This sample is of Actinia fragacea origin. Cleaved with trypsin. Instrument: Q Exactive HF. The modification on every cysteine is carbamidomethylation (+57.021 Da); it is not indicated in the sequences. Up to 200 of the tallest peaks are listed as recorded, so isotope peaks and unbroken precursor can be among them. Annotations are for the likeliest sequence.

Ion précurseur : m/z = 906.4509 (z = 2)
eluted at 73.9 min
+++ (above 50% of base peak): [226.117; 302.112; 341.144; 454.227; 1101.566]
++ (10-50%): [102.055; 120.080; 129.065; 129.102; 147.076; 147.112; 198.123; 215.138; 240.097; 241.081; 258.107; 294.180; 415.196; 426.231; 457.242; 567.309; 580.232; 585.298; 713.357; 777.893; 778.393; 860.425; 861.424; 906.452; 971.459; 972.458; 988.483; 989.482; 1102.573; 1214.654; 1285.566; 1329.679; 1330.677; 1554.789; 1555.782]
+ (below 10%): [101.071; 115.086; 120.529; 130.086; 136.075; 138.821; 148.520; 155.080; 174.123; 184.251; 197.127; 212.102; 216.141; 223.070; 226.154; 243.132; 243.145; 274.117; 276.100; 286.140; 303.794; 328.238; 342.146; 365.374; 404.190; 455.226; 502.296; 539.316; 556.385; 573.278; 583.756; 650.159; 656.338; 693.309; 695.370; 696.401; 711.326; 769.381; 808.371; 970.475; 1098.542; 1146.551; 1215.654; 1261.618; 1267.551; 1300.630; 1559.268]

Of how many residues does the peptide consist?
The peptide has 15 residues.

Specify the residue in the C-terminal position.
Lysine [K].

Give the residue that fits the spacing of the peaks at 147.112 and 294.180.
Taking the difference yields 147.068, in agreement with phenylalanine (F), residue mass 147.068.

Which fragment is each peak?
m/z 341.14: int(PQD)
m/z 1101.57: y9
m/z 226.12: int(QP)
m/z 454.23: int(PQDI)
m/z 860.43: y7
m/z 988.48: y8
m/z 713.36: y6
m/z 1554.79: y13
m/z 1329.68: y11
m/z 777.89: y13++
m/z 971.46: y8-NH3
m/z 1102.57: y9 isotope
m/z 1214.65: y10
m/z 1555.78: y13 isotope
m/z 129.07: int(GA)
m/z 1330.68: y11 isotope
m/z 240.10: b2-H2O
m/z 580.23: b5-H2O
m/z 120.08: immonium F
m/z 457.24: y3
m/z 585.30: y4
m/z 258.11: b2
m/z 989.48: y8 isotope
m/z 778.39: y13++ isotope
m/z 294.18: y2
m/z 861.42: y7 isotope
m/z 906.45: parent++
m/z 972.46: y8-NH3 isotope
m/z 567.31: int(PQDII)
m/z 147.11: y1
m/z 102.06: a1
m/z 198.12: int(QP-CO)
m/z 129.10: y1-H2O
m/z 241.08: b2-NH3
m/z 136.08: immonium Y
m/z 101.07: immonium Q
m/z 1215.65: y10 isotope
m/z 695.37: int(PQDIIQ)
m/z 693.31: b6-H2O
m/z 342.15: int(PQD) isotope
m/z 130.09: y1-NH3
m/z 769.38: y13-NH3++
m/z 404.19: int(QFGA)
m/z 656.34: y5
m/z 455.23: int(PQDI) isotope
m/z 711.33: b6
m/z 502.30: int(IIQF)

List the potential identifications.
EQPQDIIQFGAQYFK, 99%